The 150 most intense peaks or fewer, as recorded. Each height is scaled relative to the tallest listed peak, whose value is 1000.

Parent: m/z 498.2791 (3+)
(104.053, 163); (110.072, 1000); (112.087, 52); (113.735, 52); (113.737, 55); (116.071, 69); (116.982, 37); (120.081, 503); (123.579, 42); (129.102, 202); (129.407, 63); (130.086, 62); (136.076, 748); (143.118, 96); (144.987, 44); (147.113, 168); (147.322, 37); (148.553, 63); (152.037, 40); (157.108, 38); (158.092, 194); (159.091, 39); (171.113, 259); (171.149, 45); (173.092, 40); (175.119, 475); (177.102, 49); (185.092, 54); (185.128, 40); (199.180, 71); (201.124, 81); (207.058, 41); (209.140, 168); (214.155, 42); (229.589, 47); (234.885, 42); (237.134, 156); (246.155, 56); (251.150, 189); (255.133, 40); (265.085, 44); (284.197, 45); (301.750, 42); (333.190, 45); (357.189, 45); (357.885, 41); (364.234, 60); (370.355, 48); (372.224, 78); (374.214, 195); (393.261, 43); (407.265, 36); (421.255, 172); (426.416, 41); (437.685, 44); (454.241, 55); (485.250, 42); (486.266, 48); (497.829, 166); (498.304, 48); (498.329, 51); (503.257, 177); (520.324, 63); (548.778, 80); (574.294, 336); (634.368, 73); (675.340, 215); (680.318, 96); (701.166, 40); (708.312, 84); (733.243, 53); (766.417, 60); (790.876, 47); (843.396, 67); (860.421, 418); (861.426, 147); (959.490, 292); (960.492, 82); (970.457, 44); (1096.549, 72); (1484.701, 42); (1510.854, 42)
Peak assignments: {"175.119": "y(1)+ +R", "246.155": "y(2)+ +A", "374.214": "y(3)+ +Q", "503.257": "y(4)+ +E", "574.294": "y(5)+ +A", "675.340": "y(6)+ +T", "860.421": "y(8)+ +NA", "959.490": "y(9)+ +V", "1096.549": "y(10)+ +H", "548.778": "y(10)++", "171.113": "b(2)+ +LG", "284.197": "b(3)+ +L", "157.108": "y(1)-H2O+", "158.092": "y(1)-NH3+", "357.189": "y(3)-NH3+", "485.250": "y(4)-H2O+", "843.396": "y(8)-NH3+", "143.118": "a(2)+", "173.092": "internal-AT", "209.140": "internal-HV-CO", "237.134": "internal-HV", "251.150": "internal-IH", "364.234": "internal-LIH", "421.255": "internal-GLIH", "110.072": "imm H", "112.087": "imm R-NH3", "861.426": "y(8)+ M+1", "960.492": "y(9)+ M+1"}
Best hit: LGLIHVNATAEQAR (confidence 99%)
PTMs: none
Calculated mass: 1491.8158 Da
Precursor error: -0.2 ppm
Cleavages seen: 11 of 13

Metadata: Digestion: trypsin. Mass spectrometer used: Q Exactive.